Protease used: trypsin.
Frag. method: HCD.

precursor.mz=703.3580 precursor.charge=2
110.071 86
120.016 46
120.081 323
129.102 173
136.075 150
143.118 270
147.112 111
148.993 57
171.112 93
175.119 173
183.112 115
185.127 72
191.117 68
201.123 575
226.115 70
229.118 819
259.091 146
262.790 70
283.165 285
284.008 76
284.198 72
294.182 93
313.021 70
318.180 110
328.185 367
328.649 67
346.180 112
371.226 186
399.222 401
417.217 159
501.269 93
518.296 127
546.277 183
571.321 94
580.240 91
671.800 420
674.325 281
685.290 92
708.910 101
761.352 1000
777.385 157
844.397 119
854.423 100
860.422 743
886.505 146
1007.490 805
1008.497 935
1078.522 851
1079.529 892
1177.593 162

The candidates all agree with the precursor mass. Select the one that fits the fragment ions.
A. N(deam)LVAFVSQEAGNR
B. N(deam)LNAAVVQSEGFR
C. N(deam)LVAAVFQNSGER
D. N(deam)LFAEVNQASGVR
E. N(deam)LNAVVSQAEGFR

Option A.

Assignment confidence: confident, 99%
Ions assigned: {"Imm-F": 120.08, "int VA-CO": 143.12, "int VA": 171.11, "y1+": 175.12, "a2+": 201.12, "b2+": 229.12, "int LVA": 284.20, "int VAF": 318.18, "b3+": 328.19, "y3+": 346.18, "a4+": 371.23, "b4+": 399.22, "y4+": 417.22, "y6+": 674.33, "y7+": 761.35, "y8+": 860.42, "y9+": 1007.49, "y9+ 13C": 1008.50, "y10+": 1078.52, "y10+ 13C": 1079.53, "y11+": 1177.59}